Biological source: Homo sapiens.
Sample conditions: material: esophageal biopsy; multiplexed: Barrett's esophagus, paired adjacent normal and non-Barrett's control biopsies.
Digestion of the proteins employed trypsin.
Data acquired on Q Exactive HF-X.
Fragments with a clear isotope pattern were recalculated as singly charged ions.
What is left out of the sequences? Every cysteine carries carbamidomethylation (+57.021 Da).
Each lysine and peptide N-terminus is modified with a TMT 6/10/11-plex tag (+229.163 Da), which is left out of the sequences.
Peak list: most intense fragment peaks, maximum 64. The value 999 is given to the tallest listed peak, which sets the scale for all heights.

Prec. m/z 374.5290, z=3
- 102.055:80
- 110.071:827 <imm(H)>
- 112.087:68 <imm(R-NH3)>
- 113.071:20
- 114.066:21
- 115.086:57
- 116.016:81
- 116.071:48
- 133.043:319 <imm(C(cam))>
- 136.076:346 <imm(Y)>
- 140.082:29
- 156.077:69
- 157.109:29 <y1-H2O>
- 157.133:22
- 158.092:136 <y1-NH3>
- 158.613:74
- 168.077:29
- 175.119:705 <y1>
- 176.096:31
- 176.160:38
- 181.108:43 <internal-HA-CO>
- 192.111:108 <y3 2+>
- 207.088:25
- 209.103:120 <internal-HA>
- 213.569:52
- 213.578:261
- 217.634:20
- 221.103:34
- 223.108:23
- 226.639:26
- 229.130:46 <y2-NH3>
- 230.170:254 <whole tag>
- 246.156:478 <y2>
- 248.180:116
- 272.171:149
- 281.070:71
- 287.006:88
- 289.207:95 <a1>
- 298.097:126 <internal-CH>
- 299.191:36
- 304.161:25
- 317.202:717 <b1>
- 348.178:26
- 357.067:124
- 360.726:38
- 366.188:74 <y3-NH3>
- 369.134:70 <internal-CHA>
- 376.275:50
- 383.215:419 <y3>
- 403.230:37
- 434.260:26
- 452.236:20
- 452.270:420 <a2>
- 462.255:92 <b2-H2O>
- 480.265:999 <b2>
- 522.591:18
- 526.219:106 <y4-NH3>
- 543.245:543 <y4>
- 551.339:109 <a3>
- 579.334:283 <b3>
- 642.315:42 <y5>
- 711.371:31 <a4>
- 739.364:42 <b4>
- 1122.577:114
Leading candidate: SYVCHAR - 99%
Theoretical neutral mass: 1120.5651 Da; Precursor mass error: +0.1 ppm; Explained intensity: 79%; Backbone bonds with an ion: 6 of 6; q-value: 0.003; From protein: Interleukin-1 receptor accessory protein (IL1RAP, Q9NPH3); Organism: Homo sapiens; Neutral mass: 1120.565 Da; Residues whose order the peaks leave open: none